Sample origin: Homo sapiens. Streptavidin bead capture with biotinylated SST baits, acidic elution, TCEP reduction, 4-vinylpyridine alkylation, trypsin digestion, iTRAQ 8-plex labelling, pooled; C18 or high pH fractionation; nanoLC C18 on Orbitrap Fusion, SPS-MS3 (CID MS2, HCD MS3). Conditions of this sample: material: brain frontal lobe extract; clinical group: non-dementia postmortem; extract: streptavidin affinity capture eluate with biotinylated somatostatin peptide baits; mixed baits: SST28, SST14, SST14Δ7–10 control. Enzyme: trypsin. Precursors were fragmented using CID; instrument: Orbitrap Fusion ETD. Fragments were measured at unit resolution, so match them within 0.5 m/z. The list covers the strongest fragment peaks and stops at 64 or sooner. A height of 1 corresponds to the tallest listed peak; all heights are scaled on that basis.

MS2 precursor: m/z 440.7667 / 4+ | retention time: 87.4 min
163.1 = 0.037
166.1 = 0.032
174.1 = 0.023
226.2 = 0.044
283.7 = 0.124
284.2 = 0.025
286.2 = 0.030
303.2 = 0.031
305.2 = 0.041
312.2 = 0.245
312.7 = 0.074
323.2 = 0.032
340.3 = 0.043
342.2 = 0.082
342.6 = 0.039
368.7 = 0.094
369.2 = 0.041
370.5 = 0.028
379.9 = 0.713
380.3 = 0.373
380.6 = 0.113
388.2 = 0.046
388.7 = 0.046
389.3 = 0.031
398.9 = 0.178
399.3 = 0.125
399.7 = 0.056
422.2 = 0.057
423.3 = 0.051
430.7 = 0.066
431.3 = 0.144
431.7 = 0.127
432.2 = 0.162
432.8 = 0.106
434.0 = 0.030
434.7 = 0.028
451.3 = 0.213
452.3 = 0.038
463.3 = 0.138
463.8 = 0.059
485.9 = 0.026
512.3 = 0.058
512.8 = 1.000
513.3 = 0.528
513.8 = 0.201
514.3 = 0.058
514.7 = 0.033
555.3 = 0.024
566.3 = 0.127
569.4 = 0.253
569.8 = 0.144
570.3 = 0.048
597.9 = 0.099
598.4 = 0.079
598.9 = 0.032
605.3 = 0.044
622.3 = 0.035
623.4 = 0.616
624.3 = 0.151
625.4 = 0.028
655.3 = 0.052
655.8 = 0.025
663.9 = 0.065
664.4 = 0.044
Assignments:
  451.3 y1
  566.3 y2
  283.7 y2++
  623.4 y3
  312.2 y3++
  368.7 y4++
  555.3 b2
  399.3 b4++
  463.3 b5++
  512.8 b6++
  569.4 b7++
  597.9 b8++
  452.3 y1 M+1
  624.3 y3 M+1
Peptide matches:
#1 (+304.21)-HIEIQVLGDK(+304.21)	99%
Chemical formula: C65[13C]14H134N20[15N]2O22
Calculated mass: 1759.0453 Da
Matched intensity: 42%
Taxon: Homo sapiens